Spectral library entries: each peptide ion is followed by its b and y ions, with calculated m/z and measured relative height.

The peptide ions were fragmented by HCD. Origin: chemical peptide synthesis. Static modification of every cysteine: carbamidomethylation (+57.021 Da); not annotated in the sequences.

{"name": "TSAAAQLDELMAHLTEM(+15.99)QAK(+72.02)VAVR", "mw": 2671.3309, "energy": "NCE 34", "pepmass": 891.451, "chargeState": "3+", "msms": [[175.119, 100, "y_1"], [189.087, 2, "b_2"], [260.124, 5, "b_3"], [274.187, 1, "y_2"], [331.161, 3, "b_4"], [345.224, 2, "y_3"], [644.409, 1, "y_5"], [715.446, 2, "y_6"], [735.890, 2, "y_12(2+)"], [843.505, 1, "y_7"], [1072.048, 3, "y_18(2+)"], [1220.630, 4, "y_10"], [1333.714, 2, "y_11"], [1541.810, 2, "y_13"]]}

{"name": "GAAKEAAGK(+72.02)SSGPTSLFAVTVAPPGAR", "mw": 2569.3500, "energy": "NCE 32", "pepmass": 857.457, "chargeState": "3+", "msms": [[129.066, 1, "b_2"], [175.119, 9, "y_1"], [246.156, 2, "y_2"], [300.161, 2, "b_7(2+)"], [303.178, 1, "y_3"], [328.198, 1, "b_4"], [400.230, 5, "y_4"], [497.283, 100, "y_5"], [528.278, 2, "b_6"], [568.320, 50, "y_6"], [599.315, 1, "b_7"], [656.336, 3, "b_8"], [667.389, 25, "y_7"], [742.417, 2, "y_15(2+)"], [743.381, 4, "b_16(2+)"], [768.436, 69, "y_8"], [857.960, 26, "y_18(2+)"], [867.505, 49, "y_9"], [938.542, 60, "y_10"], [943.484, 1, "b_10"], [1030.516, 4, "b_11"], [1085.610, 83, "y_11"], [1198.694, 20, "y_12"], [1221.653, 1, "y_25(2+)"], [1285.726, 18, "y_13"], [1372.670, 1, "b_15"], [1386.774, 5, "y_14"], [1483.827, 1, "y_15"], [1540.848, 1, "y_16"]]}

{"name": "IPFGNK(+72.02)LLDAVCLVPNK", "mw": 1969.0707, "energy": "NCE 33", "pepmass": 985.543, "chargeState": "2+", "msms": [[147.113, 10, "y_1"], [211.144, 11, "b_2"], [261.156, 17, "y_2"], [358.208, 100, "y_3"], [358.213, 100, "b_3"], [415.234, 3, "b_4"], [457.277, 8, "y_4"], [529.277, 4, "b_5"], [535.798, 4, "b_9(2+)"], [570.361, 2, "y_5"], [571.316, 5, "b_10(2+)"], [620.850, 3, "b_11(2+)"], [729.393, 15, "b_6"], [842.477, 16, "b_7"], [900.497, 5, "y_8"], [929.001, 6, "y_16(2+)"], [955.561, 7, "b_8"], [1070.588, 14, "b_9"], [1128.608, 5, "y_10"], [1141.625, 14, "b_10"], [1240.694, 11, "b_11"]]}

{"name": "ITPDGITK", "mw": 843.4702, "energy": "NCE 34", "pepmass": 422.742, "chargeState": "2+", "msms": [[147.113, 33, "y_1"], [215.139, 38, "b_2"], [248.160, 58, "y_2"], [315.676, 40, "y_6(2+)"], [361.245, 6, "y_3"], [418.266, 61, "y_4"], [484.240, 15, "b_5"], [533.293, 47, "y_5"], [630.346, 100, "y_6"], [731.393, 17, "y_7"]]}

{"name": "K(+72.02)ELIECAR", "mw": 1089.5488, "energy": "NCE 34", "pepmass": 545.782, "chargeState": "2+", "msms": [[175.119, 47, "y_1"], [246.156, 10, "y_2"], [330.166, 100, "b_2"], [343.192, 2, "b_5(2+)"], [443.250, 68, "b_3"], [556.334, 2, "b_4"]]}